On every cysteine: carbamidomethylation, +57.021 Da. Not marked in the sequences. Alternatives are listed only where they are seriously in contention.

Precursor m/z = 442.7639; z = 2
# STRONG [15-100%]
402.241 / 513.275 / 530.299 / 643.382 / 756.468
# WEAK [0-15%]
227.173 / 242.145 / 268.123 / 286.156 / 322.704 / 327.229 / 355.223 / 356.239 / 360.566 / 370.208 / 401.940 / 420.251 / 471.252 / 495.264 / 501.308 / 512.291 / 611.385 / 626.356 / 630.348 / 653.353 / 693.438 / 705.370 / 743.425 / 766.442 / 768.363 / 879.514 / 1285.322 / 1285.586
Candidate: GALIQGVAR, probability 0.99
Modifications: none | Formula: C38H69N13O11 | Explained intensity: 84% | Cleavages seen: 4 of 8 | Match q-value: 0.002 | Source protein: ATP synthase subunit 9, mitochondrial (PDIGIT_LOCUS383, A0A9W4XD21) | Taxon: Periconia digitata
Ion assignments: {"y5": 530.299, "y6": 643.382, "y4": 402.241, "y7": 756.468, "y5-NH3": 513.275, "y6-NH3": 626.356}

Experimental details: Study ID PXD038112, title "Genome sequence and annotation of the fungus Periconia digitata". The material is from Periconia digitata. The peptides result from digestion with trypsin. Spectra were acquired on timsTOF Pro.